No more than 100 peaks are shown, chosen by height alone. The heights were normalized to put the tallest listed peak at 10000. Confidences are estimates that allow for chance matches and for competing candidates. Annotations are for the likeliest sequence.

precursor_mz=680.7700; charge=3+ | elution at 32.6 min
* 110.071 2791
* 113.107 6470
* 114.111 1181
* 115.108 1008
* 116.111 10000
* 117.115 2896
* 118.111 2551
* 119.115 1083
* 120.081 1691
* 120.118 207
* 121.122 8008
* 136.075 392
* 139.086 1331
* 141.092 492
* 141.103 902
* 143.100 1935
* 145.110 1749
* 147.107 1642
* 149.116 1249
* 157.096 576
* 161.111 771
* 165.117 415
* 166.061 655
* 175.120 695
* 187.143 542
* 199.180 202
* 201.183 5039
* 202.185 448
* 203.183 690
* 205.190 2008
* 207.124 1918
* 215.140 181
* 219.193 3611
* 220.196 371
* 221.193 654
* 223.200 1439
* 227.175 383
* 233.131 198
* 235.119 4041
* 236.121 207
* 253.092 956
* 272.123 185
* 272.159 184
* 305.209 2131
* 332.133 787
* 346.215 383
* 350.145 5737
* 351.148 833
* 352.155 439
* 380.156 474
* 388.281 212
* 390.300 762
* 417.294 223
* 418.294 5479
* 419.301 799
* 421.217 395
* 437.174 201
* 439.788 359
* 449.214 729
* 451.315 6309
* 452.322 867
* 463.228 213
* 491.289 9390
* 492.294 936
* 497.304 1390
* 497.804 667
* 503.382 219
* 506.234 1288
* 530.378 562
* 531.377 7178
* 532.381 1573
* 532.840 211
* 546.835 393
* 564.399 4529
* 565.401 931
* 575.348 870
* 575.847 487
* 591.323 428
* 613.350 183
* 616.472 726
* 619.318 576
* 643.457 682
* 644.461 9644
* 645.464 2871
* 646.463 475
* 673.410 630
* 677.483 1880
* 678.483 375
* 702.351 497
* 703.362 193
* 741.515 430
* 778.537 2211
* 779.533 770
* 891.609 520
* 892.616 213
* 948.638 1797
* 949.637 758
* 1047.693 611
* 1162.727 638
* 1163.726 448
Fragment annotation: 451.315 [y1], 564.399 [y2], 677.483 [y3], 778.537 [y4], 891.609 [y5], 948.638 [y6], 1047.693 [y7], 1162.727 [y8], 418.294 [b1], 531.377 [b2], 644.461 [b3], 741.515 [b4], 439.788 [b5^2], 497.304 [b6^2], 546.835 [b7^2], 575.348 [b8^2], 673.410 [b10-H2O^2], 390.300 [a1], 503.382 [a2], 616.472 [a3], 157.096 [internal-VG], 187.143 [internal-LT-CO], 199.180 [internal-II-CO], 207.124 [internal-PH-CO], 215.140 [internal-LT], 227.175 [internal-II], 235.119 [internal-PH], 253.092 [internal-HD], 272.123 [internal-DVG], 272.159 [internal-GLT], 350.145 [internal-PHD], 449.214 [internal-PHDV], 463.228 [internal-IPHD], 506.234 [internal-PHDVG], 619.318 [internal-PHDVGL], 110.071 [Imm-H], 305.209 [whole tag], 113.107 [tag reporter], 114.111 [tag reporter], 115.108 [tag reporter], 116.111 [tag reporter], 117.115 [tag reporter], 118.111 [tag reporter], 119.115 [tag reporter], 120.118 [tag reporter], 121.122 [tag reporter], 236.121 [internal-PH+i], 351.148 [internal-PHD+i], 419.301 [b1+i], 452.322 [y1+i], 497.804 [b6^2+i], 532.381 [b2+i], 565.401 [y2+i], 575.847 [b8^2+i], 645.464 [b3+i], 646.463 [b3+2i], 678.483 [y3+i], 779.533 [y4+i], 892.616 [y5+i], 949.637 [y6+i], 1163.726 [y8+i]
Best match: [+304.2054]-IIIPHDVGLTILK[+304.2054]
Confidence in the match: 99%
Stretches of unproven order: none

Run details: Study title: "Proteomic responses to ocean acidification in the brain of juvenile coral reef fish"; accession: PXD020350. The sample was taken from Acanthochromis polyacanthus. Experimental condition: material: whole brain; time: juvenile, 5 weeks old; extract: protein, tryptic peptides, SCX fractionated; mixed channels: control and elevated CO2 (short-term, long-term, inter-generational) for sensitive and tolerant parental phenotypes. Protease: trypsin. Measured on Q Exactive HF.